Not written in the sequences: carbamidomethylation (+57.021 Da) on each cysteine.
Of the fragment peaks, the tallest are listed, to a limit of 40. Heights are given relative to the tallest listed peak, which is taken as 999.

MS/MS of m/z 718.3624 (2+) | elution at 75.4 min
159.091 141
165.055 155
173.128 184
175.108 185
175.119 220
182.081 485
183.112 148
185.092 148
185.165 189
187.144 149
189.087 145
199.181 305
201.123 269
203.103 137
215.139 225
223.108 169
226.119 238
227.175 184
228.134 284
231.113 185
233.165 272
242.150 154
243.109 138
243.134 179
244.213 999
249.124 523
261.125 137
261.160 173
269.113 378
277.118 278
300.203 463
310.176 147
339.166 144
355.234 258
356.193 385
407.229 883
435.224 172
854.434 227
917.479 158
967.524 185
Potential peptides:
- EFLETYFVPYK (fairly confident)
PTMs: none
Calculated monoisotopic mass: 1434.7071 Da
Mass error: +2.2 ppm
Explained intensity: 19%
Bond coverage: 4 of 10
Order taken from the database: E1-F2, L3-E4, T5-V8, Y10-K11
Marked peaks:
159.091 141 ?
165.055 155 ?
173.128 184 ?
175.108 185 ?
175.119 220 ?
182.081 485 ?
183.112 148 ?
185.092 148 ?
185.165 189 ?
187.144 149 ?
189.087 145 ?
199.181 305 ?
201.123 269 ?
203.103 137 ?
215.139 225 ?
223.108 169 ?
226.119 238 ?
227.175 184 ?
228.134 284 ?
231.113 185 ?
233.165 272 ?
242.150 154 ?
243.109 138 ?
243.134 179 ?
244.213 999 ?
249.124 523 a2
261.125 137 ?
261.160 173 ?
269.113 378 ?
277.118 278 b2
300.203 463 ?
310.176 147 y2
339.166 144 ?
355.234 258 ?
356.193 385 ?
407.229 883 y3
435.224 172 ?
854.434 227 ?
917.479 158 y7
967.524 185 ?

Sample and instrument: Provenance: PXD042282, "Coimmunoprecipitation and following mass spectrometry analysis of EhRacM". Species sampled: Entamoeba histolytica HM-1:IMSS. Sample details: strain: HM-1:IMSS; material: trophozoites; genotype: empty vector (pEhEx-HA mock); treatment: DSP crosslinking; medium: BIS medium; extract: anti-HA co-immunoprecipitation eluate. The digest was prepared with trypsin. Analysis was carried out on Orbitrap Fusion Lumos.